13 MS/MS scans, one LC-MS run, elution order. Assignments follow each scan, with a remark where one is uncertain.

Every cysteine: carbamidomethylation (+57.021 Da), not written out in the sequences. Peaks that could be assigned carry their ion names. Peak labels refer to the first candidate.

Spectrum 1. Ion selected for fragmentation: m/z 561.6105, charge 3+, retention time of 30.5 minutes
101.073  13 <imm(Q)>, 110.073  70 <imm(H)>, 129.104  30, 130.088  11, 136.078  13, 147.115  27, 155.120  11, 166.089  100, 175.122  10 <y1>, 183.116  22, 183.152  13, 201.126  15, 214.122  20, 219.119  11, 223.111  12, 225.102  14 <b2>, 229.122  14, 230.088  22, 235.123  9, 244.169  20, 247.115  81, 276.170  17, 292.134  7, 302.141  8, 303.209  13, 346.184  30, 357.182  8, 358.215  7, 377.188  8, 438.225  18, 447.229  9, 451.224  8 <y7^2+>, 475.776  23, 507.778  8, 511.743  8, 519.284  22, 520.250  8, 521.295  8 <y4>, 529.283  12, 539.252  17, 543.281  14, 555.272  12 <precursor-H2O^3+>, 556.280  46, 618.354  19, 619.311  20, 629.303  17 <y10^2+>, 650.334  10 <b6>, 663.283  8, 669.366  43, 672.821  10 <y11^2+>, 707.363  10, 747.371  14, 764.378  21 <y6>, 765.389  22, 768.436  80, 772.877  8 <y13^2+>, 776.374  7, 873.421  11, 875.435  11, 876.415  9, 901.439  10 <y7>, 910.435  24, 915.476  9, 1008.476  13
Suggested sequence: HSISPQMHNEAFQR picked at isotope +1
Reliability: probable
Other contenders: none close
Modifications: none | Monoisotopic mass: 1680.7791 Da | From protein: Shikimate dehydrogenase (NADP(+)) (aroE, A0AAW8R6M0) | Protein positions: 21-34 | Residues the ladder does not order: P5-Q6, N9-E10, A11-Q13

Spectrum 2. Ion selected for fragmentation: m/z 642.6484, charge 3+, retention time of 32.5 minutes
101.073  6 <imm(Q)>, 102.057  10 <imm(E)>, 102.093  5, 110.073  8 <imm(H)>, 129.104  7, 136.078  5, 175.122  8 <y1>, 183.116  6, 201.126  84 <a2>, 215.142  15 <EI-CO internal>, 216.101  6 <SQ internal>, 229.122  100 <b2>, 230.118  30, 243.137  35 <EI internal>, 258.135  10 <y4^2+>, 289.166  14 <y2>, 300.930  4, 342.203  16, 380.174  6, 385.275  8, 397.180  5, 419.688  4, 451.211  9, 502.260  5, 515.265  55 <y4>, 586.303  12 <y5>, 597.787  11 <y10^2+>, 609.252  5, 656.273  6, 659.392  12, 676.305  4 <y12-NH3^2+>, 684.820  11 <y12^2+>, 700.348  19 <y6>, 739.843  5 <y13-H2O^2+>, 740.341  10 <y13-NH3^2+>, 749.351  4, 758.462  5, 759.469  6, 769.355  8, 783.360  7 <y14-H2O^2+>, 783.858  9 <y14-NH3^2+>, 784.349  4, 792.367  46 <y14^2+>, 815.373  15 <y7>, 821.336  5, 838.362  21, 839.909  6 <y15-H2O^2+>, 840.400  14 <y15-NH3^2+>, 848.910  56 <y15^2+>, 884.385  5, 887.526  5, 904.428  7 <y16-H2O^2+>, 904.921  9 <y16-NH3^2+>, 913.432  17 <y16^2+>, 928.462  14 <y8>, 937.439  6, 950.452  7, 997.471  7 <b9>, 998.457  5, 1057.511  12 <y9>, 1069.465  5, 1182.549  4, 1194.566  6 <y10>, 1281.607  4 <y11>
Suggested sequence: VEISQSSHELDNAPENR picked at isotope +1
Reliability: confident
Other contenders: none close
Modifications: none | Monoisotopic mass: 1923.8922 Da | From protein: Fatty acid-binding protein DegV (CKN69_04640, A0A7Z8D1B2) | Protein positions: 221-237 | Residues the ladder does not order: S4-Q5, P14-E15

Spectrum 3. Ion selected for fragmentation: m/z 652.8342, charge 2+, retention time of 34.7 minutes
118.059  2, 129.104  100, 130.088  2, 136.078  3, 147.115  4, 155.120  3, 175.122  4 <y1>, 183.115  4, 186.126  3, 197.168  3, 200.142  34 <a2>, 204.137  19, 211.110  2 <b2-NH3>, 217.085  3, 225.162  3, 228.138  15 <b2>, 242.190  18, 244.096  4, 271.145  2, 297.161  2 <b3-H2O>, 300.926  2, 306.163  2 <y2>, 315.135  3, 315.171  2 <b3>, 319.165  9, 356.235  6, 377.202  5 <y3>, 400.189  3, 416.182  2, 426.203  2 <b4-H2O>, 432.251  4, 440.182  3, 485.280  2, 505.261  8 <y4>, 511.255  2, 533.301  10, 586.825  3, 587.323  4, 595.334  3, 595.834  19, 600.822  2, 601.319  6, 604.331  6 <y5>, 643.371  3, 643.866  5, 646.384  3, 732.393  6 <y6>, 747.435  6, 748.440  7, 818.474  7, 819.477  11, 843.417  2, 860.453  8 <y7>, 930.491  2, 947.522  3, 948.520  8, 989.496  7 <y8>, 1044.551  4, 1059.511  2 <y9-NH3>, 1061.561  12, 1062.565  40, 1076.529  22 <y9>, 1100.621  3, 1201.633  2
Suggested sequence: NLSEQQVQAMR picked at isotope +1
Reliability: confident
Other contenders: none close
Modifications: none | Monoisotopic mass: 1302.6350 Da | From protein: Chaperone protein DnaJ (dnaJ, A0A2R7ZZS2) | Protein positions: 347-357 | Residues the ladder does not order: N1-L2

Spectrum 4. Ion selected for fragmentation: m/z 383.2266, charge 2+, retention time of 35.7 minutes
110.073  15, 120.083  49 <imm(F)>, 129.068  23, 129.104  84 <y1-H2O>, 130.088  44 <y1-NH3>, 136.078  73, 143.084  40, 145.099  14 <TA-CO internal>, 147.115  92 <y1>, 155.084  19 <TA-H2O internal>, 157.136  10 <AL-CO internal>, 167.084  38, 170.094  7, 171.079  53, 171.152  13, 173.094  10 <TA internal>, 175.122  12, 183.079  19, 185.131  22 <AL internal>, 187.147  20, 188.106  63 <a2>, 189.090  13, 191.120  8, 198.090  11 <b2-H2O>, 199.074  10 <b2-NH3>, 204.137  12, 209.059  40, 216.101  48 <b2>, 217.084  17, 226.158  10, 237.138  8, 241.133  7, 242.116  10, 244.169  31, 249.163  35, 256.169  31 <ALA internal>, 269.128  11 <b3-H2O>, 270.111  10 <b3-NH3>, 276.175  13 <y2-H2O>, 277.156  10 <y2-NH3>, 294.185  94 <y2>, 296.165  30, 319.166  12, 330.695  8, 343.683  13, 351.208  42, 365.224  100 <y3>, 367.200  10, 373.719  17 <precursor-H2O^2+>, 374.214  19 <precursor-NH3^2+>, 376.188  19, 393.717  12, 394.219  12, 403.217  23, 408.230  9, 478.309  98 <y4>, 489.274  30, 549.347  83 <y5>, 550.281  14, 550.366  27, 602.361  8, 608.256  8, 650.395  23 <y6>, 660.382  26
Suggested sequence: NTALAFK picked at isotope +1
Reliability: confident
Other contenders: none close
Modifications: none | Monoisotopic mass: 763.4228 Da | From protein: Large ribosomal subunit protein uL10 (rplJ, A0A2R7ZTL2) | Protein positions: 150-156 | Residues the ladder does not order: none

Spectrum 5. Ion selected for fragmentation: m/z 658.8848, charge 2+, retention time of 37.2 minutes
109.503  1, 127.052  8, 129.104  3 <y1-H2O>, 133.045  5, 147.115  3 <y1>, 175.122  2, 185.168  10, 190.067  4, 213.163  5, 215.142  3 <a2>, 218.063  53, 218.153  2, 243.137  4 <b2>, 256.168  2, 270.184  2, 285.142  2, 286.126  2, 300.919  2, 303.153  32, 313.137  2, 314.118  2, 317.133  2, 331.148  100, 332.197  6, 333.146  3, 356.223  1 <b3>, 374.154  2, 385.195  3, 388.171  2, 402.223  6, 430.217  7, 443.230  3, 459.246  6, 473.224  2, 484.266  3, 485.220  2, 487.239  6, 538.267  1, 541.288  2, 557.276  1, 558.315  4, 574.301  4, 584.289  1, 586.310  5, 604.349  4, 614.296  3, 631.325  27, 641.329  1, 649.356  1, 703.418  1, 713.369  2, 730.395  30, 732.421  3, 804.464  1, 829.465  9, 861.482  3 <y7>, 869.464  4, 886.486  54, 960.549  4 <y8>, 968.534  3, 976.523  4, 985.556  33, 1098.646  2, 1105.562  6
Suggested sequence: ELIVETENLKK picked at isotope +1
Reliability: unlikely
Other contenders: none close

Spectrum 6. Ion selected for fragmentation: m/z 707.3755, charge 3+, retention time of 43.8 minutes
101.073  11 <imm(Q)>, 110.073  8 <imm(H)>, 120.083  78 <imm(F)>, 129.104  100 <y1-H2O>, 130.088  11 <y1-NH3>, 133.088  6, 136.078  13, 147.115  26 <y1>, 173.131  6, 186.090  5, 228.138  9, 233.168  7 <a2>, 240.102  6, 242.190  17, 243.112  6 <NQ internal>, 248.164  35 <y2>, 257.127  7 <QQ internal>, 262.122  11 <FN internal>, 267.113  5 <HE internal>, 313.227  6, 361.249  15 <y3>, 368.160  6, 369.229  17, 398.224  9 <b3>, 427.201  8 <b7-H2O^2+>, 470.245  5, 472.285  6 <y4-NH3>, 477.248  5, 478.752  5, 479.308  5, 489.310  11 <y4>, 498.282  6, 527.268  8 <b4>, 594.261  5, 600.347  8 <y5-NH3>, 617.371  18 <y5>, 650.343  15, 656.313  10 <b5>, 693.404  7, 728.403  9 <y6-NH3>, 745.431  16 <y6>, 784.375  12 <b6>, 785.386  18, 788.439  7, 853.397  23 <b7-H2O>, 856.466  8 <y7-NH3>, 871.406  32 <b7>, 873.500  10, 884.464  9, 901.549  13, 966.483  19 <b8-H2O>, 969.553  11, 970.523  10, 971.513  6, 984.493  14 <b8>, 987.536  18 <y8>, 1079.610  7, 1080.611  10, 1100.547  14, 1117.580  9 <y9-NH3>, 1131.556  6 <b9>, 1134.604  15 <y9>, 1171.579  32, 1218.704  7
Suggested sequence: LFHEEQSIFNQQQQITK picked at isotope +2
Reliability: confident
Other contenders: none close
Modifications: none | Monoisotopic mass: 2117.0542 Da | From protein: Transcriptional regulator (CKN69_07425, A0A7Z8G5D8) | Protein positions: 176-192 | Residues the ladder does not order: L1-H3, N10-Q11

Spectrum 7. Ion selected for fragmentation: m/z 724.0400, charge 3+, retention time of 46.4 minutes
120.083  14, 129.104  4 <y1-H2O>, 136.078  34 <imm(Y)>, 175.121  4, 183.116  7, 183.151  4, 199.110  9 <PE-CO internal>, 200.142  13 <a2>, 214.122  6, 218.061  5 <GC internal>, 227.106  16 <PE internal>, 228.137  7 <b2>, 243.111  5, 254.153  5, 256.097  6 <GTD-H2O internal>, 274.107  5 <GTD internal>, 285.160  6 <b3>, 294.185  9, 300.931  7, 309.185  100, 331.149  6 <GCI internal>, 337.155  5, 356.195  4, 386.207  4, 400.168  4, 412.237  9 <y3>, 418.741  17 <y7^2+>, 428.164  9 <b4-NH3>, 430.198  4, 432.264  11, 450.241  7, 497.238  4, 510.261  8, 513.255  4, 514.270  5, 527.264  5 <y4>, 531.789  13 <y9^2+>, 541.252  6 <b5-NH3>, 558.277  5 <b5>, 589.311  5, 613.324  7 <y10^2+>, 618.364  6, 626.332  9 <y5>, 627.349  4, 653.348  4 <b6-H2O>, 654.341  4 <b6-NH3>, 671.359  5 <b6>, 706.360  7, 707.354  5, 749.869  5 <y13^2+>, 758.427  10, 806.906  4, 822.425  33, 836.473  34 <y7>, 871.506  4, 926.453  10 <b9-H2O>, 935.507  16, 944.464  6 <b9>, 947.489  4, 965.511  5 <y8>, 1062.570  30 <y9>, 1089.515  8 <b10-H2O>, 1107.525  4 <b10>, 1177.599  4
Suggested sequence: QVGCIIGTDYPEPIVDHQK picked at isotope +1
Reliability: confident
Other contenders: none close
Modifications: only the fixed ones | Monoisotopic mass: 2168.0572 Da | Residues the ladder does not order: Q1-V2, C4-I5, G7-D9, P13-I14, H17-K19

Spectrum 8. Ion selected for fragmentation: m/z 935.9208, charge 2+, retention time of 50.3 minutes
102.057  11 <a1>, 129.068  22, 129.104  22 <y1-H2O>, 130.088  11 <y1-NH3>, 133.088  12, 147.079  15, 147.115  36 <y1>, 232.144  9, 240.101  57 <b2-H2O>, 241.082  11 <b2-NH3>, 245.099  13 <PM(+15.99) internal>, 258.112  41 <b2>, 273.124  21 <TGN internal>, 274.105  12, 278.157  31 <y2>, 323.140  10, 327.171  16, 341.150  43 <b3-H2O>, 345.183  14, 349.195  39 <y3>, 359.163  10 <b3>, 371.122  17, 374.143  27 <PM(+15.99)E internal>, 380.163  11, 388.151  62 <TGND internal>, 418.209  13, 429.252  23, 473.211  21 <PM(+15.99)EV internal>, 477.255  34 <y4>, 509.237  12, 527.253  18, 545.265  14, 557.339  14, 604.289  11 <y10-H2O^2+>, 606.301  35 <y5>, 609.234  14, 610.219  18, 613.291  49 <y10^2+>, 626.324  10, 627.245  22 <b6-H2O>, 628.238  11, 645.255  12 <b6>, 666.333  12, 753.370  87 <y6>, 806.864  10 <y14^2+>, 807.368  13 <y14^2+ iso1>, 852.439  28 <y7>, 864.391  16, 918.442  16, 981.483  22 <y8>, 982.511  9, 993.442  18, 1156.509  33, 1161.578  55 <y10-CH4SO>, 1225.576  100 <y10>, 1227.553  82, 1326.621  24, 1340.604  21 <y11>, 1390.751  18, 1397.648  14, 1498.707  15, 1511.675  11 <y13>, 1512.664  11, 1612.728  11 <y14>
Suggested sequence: EQTGNDPM(+15.99)EVFEQAMK picked at isotope +1
Reliability: confident
Other contenders: none close
Modifications: oxidation on M8 | Monoisotopic mass: 1868.7921 Da | From protein: Small ribosomal subunit protein uS7 (rpsG, A0A2R7ZTN1) | Protein positions: 52-67 | Residues the ladder does not order: E1-Q2, G4-N5, P7-M8

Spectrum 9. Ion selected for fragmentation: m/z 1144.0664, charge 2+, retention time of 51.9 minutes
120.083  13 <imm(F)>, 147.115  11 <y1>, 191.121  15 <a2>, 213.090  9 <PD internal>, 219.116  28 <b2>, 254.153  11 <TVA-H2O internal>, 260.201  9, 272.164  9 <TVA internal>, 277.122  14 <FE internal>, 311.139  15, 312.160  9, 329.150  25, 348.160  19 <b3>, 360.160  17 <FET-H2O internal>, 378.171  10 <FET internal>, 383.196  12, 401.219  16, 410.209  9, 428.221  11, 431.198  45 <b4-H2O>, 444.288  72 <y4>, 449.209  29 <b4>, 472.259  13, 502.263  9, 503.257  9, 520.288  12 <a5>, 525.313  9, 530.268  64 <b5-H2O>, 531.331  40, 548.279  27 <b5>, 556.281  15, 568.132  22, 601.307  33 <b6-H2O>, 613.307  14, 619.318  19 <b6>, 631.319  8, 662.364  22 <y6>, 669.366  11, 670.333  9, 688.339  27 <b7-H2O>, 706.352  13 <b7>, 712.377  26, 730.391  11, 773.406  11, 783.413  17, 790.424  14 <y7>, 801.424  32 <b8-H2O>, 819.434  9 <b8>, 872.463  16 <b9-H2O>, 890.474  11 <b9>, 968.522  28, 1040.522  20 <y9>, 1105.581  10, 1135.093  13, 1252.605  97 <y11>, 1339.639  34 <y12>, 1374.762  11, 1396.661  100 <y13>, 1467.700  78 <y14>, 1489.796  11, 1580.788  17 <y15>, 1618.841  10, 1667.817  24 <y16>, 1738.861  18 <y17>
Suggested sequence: AFETVASLAGSPDSYQMSPTVK picked at isotope +1
Reliability: confident
Other contenders: none close
Modifications: none | Monoisotopic mass: 2285.0886 Da | From protein: Cysteine desulfurase (CKN69_11450, A0A2R8A114) | Protein positions: 2-23 | Residues the ladder does not order: A1-F2, P12-D13, S14-Y15, M17-S18, P19-V21

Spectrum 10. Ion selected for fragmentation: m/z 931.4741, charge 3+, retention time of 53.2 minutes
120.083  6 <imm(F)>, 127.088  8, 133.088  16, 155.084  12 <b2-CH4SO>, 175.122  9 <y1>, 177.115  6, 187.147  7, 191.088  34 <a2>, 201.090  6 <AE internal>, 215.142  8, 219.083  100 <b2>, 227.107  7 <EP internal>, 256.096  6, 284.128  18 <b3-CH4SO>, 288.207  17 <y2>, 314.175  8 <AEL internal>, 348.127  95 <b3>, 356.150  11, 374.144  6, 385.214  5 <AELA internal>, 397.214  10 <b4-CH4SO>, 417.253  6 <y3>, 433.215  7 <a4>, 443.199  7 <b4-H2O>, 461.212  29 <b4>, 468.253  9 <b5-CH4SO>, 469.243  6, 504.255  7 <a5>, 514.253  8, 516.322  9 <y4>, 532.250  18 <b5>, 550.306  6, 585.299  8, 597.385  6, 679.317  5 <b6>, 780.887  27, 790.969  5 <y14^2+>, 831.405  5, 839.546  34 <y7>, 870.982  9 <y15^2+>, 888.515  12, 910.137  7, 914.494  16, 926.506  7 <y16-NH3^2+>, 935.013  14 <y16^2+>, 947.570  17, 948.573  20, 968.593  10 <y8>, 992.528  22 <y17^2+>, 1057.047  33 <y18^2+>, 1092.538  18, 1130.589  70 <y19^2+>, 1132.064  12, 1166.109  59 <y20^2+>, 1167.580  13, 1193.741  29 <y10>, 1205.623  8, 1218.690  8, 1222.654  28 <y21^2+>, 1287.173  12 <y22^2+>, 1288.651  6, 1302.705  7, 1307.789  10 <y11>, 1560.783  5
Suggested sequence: M(+15.99)AELAFEDQCTTANPKEPLIVELR picked at isotope +1
Reliability: confident
Other contenders: none close
Modifications: oxidation on M1 | Monoisotopic mass: 2790.3568 Da | Residues the ladder does not order: M1-A2, T11-A13, P15-K16, P18-I20

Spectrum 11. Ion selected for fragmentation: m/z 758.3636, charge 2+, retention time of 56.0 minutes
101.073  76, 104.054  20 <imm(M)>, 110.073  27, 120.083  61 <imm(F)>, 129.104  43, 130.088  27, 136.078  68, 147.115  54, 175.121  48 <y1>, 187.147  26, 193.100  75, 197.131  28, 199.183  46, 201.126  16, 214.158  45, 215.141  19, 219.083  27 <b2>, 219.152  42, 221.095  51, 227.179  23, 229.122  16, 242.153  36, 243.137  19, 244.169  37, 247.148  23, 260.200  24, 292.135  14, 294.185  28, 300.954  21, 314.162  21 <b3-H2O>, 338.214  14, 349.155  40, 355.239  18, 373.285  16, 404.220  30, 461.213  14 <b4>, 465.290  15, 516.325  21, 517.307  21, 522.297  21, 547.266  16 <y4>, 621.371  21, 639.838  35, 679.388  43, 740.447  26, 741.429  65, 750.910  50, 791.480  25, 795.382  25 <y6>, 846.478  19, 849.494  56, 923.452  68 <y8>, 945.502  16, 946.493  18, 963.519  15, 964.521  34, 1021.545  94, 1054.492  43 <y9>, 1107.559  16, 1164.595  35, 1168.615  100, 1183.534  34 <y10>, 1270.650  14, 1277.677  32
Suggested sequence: MSIEMGATFGWER picked at isotope +1
Reliability: probable
Other contenders: none close
Modifications: none | Monoisotopic mass: 1513.6694 Da | From protein: Transketolase (tkt, A0AAW8R8E8) | Protein positions: 610-622 | Residues the ladder does not order: M1-S2, G6-A7, T8-F9, G10-E12

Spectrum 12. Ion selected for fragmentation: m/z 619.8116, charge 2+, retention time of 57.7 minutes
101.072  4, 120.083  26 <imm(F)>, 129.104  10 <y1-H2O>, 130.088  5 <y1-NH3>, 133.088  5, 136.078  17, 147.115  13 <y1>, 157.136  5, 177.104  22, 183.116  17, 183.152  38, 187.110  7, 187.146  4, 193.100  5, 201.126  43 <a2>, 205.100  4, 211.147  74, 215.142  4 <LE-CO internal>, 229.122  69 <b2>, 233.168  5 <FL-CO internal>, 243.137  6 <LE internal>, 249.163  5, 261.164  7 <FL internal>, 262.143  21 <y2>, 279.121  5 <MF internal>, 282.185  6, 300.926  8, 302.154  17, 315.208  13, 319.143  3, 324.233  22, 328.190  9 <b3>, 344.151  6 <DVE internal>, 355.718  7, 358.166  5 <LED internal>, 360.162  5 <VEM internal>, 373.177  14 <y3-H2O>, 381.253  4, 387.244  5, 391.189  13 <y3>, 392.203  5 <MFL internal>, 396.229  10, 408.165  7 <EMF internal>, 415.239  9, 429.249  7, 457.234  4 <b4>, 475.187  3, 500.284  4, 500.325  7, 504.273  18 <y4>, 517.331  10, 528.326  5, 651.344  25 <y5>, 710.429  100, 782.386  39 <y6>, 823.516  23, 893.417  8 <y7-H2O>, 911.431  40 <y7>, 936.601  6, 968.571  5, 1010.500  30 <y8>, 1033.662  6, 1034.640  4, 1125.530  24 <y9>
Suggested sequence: LDVEMFLEDK
Reliability: confident
Other contenders: none close
Modifications: none | Monoisotopic mass: 1237.5900 Da | Mass error: +15.0 ppm | Residues the ladder does not order: none

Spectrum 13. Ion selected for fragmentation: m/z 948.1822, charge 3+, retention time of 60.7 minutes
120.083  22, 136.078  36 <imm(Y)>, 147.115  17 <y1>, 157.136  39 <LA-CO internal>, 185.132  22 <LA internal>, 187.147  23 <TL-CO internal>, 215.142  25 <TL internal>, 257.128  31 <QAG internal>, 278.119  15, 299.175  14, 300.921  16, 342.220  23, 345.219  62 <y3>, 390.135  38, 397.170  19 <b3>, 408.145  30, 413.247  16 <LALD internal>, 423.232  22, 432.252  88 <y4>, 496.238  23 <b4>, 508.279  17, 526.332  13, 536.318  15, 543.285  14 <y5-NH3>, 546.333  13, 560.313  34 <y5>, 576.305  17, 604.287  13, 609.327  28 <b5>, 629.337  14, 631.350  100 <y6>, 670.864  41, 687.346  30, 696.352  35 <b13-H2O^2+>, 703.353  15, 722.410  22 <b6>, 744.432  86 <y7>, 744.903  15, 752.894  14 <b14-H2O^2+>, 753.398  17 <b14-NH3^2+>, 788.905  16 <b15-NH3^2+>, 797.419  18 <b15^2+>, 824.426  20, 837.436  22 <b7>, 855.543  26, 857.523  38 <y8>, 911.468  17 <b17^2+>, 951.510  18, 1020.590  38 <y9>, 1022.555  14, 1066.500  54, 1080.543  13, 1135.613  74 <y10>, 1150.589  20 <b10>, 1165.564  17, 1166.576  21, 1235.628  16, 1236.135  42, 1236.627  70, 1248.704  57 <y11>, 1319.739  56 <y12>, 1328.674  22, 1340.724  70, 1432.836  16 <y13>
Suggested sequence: VCHVLLDNQAGTTLALDYLLAQSPTK picked at isotope +1
Reliability: confident
Other contenders: none close
Modifications: only the fixed ones | Monoisotopic mass: 2840.4742 Da | Residues the ladder does not order: V1-H3, N8-A10, G11-T13, P24-T25

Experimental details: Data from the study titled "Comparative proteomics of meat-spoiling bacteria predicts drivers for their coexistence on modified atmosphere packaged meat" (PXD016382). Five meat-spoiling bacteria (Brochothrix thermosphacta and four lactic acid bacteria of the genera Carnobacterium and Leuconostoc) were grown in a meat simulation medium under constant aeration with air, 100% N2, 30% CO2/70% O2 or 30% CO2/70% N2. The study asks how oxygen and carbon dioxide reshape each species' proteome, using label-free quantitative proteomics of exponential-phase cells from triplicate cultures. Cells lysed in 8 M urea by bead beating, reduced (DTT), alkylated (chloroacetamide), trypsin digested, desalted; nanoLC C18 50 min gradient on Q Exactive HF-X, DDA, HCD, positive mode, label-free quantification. Recorded for this sample: material: bacterial cells; medium: meat simulation medium; time: exponential growth phase. Protease for the digest: trypsin. Which instrument and fragmentation? Q Exactive HF-X and HCD.